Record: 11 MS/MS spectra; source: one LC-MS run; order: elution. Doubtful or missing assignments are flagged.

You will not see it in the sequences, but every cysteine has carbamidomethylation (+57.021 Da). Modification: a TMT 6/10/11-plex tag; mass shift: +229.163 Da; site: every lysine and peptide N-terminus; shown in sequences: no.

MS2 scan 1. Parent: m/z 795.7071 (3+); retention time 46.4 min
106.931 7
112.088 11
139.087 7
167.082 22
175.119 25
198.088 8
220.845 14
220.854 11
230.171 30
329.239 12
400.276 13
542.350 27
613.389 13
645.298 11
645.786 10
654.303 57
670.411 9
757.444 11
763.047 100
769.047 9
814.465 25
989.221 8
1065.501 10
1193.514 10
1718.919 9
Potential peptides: {"VAAAAGSGPS[Phospho]PPCSPGHDRER": "90%"}
Fragment assignments:
112.088,immonium R-NH3
175.119,y1+
230.171,tag ion
329.239,b1+
400.276,b2+
542.350,b4+
613.389,b5+
645.298,y11-H2O++
645.786,y11-NH3++
654.303,y11++
670.411,b6+
757.444,b7+
763.047,prec-H3PO4+++
814.465,b8+
1193.514,y10-NH3+

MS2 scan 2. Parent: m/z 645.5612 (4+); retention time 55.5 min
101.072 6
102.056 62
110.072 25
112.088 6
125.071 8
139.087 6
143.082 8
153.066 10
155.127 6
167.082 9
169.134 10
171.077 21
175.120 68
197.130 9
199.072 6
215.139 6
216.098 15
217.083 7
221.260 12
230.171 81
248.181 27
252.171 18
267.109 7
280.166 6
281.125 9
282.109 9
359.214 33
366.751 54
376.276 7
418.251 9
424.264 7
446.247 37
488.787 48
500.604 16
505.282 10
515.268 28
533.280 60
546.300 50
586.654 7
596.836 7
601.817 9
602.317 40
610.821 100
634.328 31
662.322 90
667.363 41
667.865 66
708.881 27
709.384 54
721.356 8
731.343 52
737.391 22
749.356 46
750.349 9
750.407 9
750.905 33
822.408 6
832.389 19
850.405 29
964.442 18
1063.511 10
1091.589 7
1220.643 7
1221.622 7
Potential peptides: {"ESSESTNTT[Phospho]IEDEDTKVR": "90%", "ESSESTNT[Phospho]TIEDEDTKVR": "5%"}
Fragment assignments, assuming the first:
102.056,immonium E
112.088,immonium R-NH3
175.120,y1+
199.072,int(SE-H2O)
216.098,int(TN)
217.083,int(SE)
230.171,tag ion
359.214,b1+
366.751,y4++
418.251,a2+
424.264,y5++
446.247,b2+
488.787,y6++
505.282,a3+
515.268,b3-H2O+
533.280,b3+
546.300,y7++
601.817,y8-H2O++
610.821,y8++
634.328,a4+
662.322,b4+
667.363,y9++
667.865,y9++ isotope
708.881,y10-H3PO4++
721.356,a5+
731.343,b5-H2O+
749.356,b5+
822.408,a6+
832.389,b6-H2O+
850.405,b6+
964.442,b7+
1091.589,y7+
1220.643,y8+

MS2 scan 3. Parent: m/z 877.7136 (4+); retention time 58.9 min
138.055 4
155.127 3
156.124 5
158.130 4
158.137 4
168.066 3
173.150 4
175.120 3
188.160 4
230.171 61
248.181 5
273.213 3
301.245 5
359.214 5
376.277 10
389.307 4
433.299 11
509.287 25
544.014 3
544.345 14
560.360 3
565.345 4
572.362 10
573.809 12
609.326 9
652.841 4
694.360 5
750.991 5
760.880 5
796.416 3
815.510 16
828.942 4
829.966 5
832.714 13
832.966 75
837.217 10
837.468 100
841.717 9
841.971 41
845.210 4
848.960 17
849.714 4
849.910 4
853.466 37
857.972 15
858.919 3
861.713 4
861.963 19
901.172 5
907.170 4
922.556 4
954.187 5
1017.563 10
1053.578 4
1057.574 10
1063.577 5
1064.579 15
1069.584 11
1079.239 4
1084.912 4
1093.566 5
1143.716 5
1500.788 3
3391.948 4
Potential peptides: {"EGKEDEAST[Phospho]DVDEKPKETM[Oxidation]K": "50%", "EGKEDEASTDVDEKPKET[Phospho]M[Oxidation]K": "30%"}
Fragment assignments, assuming the first:
230.171,tag ion
359.214,b1+
376.277,y1+
509.287,b5++
560.360,y3-CH4SO+
565.345,y8+++
573.809,b6++
609.326,b7++
652.841,b8++
694.360,b9-H3PO4++
858.919,b12-H3PO4++
861.713,prec-CH4SO++++
1017.563,b5+
1093.566,y12-H2O++
1143.716,y6-CH4SO+

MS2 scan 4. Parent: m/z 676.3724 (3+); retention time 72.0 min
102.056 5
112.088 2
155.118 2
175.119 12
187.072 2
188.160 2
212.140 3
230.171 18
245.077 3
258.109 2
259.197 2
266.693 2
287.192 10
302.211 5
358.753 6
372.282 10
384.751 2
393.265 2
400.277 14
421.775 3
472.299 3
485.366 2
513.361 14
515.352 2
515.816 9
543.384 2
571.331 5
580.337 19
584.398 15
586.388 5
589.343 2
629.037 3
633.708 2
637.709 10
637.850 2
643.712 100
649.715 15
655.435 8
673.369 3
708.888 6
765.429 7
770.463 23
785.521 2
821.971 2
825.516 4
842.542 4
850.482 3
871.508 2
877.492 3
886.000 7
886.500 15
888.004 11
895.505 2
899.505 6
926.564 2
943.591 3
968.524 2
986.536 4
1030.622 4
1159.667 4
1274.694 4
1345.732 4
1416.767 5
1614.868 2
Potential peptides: {"GILAADESTGS[Phospho]IAKR": "99%"}
Fragment assignments:
102.056,immonium E
112.088,immonium R-NH3
175.119,y1+
187.072,int(AD)
230.171,tag ion
245.077,int(DE)
258.109,int(AAD)
259.197,a1+
266.693,y2++
287.192,b1+
302.211,y3++
358.753,y4++
372.282,a2+
393.265,y5-H3PO4++
400.277,b2+
421.775,y6-H3PO4++
472.299,y7-H3PO4++
485.366,a3+
513.361,b3+
515.352,y2-NH3+
515.816,y8-H3PO4++
580.337,y9-H3PO4++
584.398,b4+
586.388,y3-NH3+
637.850,y10-H3PO4++
643.712,prec-H3PO4+++
655.435,b5+
673.369,y11-H3PO4++
708.888,y12-H3PO4++
765.429,y13-H3PO4++
770.463,b6+
785.521,y5-H3PO4+
821.971,y14-H3PO4++
842.542,y6-H3PO4+
871.508,a7+
899.505,b7+
943.591,y7-H3PO4+
968.524,b8-H2O+
986.536,b8+
1030.622,y8-H3PO4+
1159.667,y9-H3PO4+
1274.694,y10-H3PO4+
1345.732,y11-H3PO4+
1416.767,y12-H3PO4+

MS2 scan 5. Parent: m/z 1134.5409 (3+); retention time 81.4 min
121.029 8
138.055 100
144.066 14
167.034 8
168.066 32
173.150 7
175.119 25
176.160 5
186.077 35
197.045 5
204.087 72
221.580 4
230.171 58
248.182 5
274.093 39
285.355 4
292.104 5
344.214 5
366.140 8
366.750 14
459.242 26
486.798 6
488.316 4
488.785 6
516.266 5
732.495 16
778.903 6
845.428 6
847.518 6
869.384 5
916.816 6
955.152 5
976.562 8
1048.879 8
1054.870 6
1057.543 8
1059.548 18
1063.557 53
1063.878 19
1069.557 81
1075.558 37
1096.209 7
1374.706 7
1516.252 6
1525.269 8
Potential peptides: {"NDGVKES[Phospho]SES[Phospho]TNTTIEDEDTKVR": "10%", "NDGVKES[Phospho]S[Phospho]ESTNTTIEDEDTKVR": "10%", "NDGVKESS[Phospho]ES[Phospho]TNTTIEDEDTKVR": "10%", "NDGVKES[Phospho]SESTNTT[Phospho]IEDEDTKVR": "5%"}
Fragment assignments, assuming the first:
175.119,y1+
230.171,tag ion
344.214,b1+
366.750,y4++
459.242,b2+
486.798,b5++
488.785,y6++
516.266,b3+
732.495,y4+
847.518,y5+
976.562,y6+

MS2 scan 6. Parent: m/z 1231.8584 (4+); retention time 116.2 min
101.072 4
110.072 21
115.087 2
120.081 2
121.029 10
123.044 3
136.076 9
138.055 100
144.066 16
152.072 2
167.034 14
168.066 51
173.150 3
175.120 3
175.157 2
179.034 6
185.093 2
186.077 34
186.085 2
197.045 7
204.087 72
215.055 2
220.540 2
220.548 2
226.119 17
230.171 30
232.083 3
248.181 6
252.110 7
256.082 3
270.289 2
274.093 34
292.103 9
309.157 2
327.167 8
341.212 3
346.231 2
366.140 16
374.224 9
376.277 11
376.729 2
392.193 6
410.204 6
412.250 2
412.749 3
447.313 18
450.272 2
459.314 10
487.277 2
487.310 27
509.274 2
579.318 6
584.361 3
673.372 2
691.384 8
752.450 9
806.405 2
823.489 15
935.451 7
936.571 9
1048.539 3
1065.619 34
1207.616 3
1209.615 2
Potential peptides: no peptide assigned

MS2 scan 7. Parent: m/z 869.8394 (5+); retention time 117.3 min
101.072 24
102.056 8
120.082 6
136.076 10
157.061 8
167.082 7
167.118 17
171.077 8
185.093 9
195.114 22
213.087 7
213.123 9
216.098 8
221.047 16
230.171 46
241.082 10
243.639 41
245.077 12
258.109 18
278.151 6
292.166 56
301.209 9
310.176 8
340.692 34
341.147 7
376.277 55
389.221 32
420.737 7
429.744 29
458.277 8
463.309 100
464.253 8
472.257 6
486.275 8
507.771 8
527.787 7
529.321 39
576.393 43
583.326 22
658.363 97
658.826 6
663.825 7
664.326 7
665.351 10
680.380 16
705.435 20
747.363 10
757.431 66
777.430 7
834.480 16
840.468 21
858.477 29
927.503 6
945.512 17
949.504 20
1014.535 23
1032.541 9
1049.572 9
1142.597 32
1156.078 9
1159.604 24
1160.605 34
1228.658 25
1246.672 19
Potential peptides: {"ALDEVTSSQPPPPPPPPPPTQEAQETT[Phospho]PSLDEELSK": "45%", "ALDEVTSSQPPPPPPPPPPTQEAQETTPS[Phospho]LDEELSK": "30%", "ALDEVTSSQPPPPPPPPPPTQEAQET[Phospho]TPSLDEELSK": "5%", "ALDEVTSSQPPPPPPPPPPT[Phospho]QEAQETTPSLDEELSK": "5%"}
Fragment assignments, assuming the first:
101.072,immonium Q
102.056,immonium E
167.082,int(PS-H2O)
167.118,int(PP-CO)
185.093,int(PS)
195.114,int(PP)
216.098,int(SQ)
230.171,tag ion
245.077,int(DE)
258.109,int(QE)
292.166,int(PPP)
301.209,b1+
376.277,y1+
389.221,int(PPPP)
463.309,y2+
486.275,int(PPPPP)
529.321,b3+
576.393,y3+
583.326,int(PPPPPP)
658.363,b4+
705.435,y4+
757.431,b5+
834.480,y5+
840.468,b6-H2O+
858.477,b6+
927.503,b7-H2O+
945.512,b7+
949.504,y6+
1014.535,b8-H2O+
1032.541,b8+
1142.597,b9-H2O+
1156.078,y19-H3PO4++
1160.605,b9+
1228.658,y9-H2O+
1246.672,y9+

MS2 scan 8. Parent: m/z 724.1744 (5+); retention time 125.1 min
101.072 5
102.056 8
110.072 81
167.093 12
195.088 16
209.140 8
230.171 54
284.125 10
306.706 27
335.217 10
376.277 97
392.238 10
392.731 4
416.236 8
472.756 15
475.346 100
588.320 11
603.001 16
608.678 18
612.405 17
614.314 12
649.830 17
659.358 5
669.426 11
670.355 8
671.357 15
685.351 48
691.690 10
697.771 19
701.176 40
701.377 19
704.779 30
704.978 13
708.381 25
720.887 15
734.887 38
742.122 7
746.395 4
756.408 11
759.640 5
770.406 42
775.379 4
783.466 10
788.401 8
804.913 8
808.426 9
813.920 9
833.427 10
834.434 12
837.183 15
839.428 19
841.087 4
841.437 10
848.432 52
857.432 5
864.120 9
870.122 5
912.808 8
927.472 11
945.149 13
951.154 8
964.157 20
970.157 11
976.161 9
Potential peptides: {"GEATAERPGEAAVASS[Phospho]PSKANGQENGHVK": "85%", "GEATAERPGEAAVASSPS[Phospho]KANGQENGHVK": "10%", "GEATAERPGEAAVAS[Phospho]SPSKANGQENGHVK": "5%"}
Fragment assignments, assuming the first:
101.072,immonium Q
102.056,immonium E
110.072,immonium H
167.093,int(GH-CO)
195.088,int(GH)
230.171,tag ion
284.125,int(PGE)
306.706,y3++
335.217,y4++
376.277,y1+
392.238,y5++
416.236,b2+
472.756,b7++
475.346,y2+
588.320,b4+
608.678,y13+++
612.405,y3+
614.314,b10++
649.830,b11++
659.358,b5+
669.426,y4+
685.351,b12++
734.887,b13++
770.406,b14++
783.466,y5+
788.401,b6+
804.913,b15-H2O++
813.920,b15++
848.432,b16-H3PO4++
927.472,b7-NH3+

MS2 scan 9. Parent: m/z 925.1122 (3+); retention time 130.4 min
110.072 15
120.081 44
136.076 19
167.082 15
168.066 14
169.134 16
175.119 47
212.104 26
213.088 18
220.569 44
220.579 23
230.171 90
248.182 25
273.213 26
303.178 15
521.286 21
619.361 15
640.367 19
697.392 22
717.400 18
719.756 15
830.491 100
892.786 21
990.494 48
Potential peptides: {"ATISDSADCSLS[Phospho]PDVDPVLAFQR": "65%", "ATISDSADCS[Phospho]LSPDVDPVLAFQR": "25%"}
Fragment assignments, assuming the first:
120.081,immonium F
175.119,y1+
213.088,int(PD)
230.171,tag ion
273.213,a1+
303.178,y2+
521.286,y4+
717.400,b5+
830.491,y7+
990.494,b8+

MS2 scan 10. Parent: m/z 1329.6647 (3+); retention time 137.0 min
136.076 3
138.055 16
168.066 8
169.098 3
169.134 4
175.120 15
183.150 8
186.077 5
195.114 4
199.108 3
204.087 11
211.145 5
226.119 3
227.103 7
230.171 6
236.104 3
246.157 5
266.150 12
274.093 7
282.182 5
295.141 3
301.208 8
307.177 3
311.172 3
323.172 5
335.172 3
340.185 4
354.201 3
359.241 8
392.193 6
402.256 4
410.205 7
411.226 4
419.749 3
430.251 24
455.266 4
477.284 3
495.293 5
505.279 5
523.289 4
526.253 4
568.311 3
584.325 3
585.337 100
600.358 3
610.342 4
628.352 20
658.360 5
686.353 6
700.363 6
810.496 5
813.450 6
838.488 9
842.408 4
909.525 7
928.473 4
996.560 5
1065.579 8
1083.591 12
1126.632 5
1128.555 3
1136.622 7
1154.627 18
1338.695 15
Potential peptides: {"AEPTPLASSAPPAGSLYSS[Phospho]PVNSSAPLAEDIDPELAR": "40%", "AEPTPLASSAPPAGSLYSSPVNS[Phospho]SAPLAEDIDPELAR": "15%", "AEPTPLASSAPPAGSLYSSPVNSS[Phospho]APLAEDIDPELAR": "10%", "AEPTPLASSAPPAGSLYS[Phospho]SPVNSSAPLAEDIDPELAR": "10%"}
Fragment assignments, assuming the first:
136.076,immonium Y
169.098,int(AP)
175.120,y1+
183.150,int(PL-CO)
195.114,int(PP)
199.108,int(PT)
211.145,int(PL)
226.119,int(PAG)
227.103,int(EP)
230.171,tag ion
246.157,y2+
266.150,int(APP)
282.182,int(PLA)
301.208,b1+
311.172,int(PVN)
323.172,int(PPAG)
340.185,int(PEL)
359.241,y3+
402.256,a2+
410.205,int(PPAGS)
411.226,int(PLAE)
430.251,b2+
523.289,int(PPAGSL)
526.253,int(PLAED)
568.311,y5-NH3+
585.337,y5+
600.358,a4+
610.342,b4-H2O+
628.352,b4+
700.363,y6+
810.496,a6+
813.450,y7+
838.488,b6+
909.525,b7+
928.473,y8+
996.560,b8+
1065.579,b9-H2O+
1083.591,b9+
1126.632,a10+
1128.555,y10+
1136.622,b10-H2O+
1154.627,b10+
1338.695,y12+

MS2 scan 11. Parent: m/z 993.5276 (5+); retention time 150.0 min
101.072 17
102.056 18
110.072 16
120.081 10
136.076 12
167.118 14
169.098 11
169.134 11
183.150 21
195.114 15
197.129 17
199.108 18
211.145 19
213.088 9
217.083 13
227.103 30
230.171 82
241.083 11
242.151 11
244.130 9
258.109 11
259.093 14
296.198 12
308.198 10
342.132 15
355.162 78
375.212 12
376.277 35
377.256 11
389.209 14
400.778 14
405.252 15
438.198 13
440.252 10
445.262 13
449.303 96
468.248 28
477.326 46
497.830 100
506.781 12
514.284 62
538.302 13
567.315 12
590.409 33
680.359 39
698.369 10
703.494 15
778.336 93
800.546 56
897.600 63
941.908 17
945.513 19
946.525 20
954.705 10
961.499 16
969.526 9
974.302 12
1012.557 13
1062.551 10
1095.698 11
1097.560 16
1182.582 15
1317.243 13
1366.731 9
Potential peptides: {"SQS[Phospho]PS[Phospho]PPPLPEDLEKAPVVLQPEQIVSEEETPPPLLTK": "90%"}
Fragment assignments:
101.072,immonium Q
102.056,immonium E
167.118,int(PP-CO)
169.098,int(AP)
169.134,int(PV-CO)
183.150,int(PL-CO)
195.114,int(PP)
197.129,int(PV)
199.108,int(TP)
211.145,int(PL)
217.083,int(SE)
227.103,int(PE)
230.171,tag ion
241.083,int(EE-H2O)
242.151,int(LQ)
258.109,int(EQ)
259.093,int(EE)
296.198,int(PVV)
308.198,int(PPL)
342.132,int(PED)
355.162,int(QPE)
376.277,y1+
400.778,y5++
405.252,int(PPPL)
445.262,b2+
449.303,y6++
468.248,int(LQPE)
477.326,y2+
497.830,y7++
514.284,b3-H3PO4+
567.315,int(PEQIV)
590.409,y3+
703.494,y4+
778.336,b5-H3PO4+
800.546,y5+
897.600,y6+
1095.698,y8+
1097.560,b16-H3PO4++
1182.582,b9-H3PO4+

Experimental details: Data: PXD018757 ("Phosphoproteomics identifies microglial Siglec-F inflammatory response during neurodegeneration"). This sample is of Mus musculus origin. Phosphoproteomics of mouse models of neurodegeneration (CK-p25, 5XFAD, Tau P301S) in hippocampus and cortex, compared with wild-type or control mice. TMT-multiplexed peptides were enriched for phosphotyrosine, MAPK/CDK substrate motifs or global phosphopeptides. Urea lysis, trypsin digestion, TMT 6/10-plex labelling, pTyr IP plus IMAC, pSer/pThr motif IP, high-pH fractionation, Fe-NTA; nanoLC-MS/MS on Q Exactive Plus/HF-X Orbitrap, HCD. The sample: method: TMT labelled, phosphopeptide enrichment, LC-MS/MS. Protein digestion was performed with trypsin. For these spectra the fragmentation method was HCD.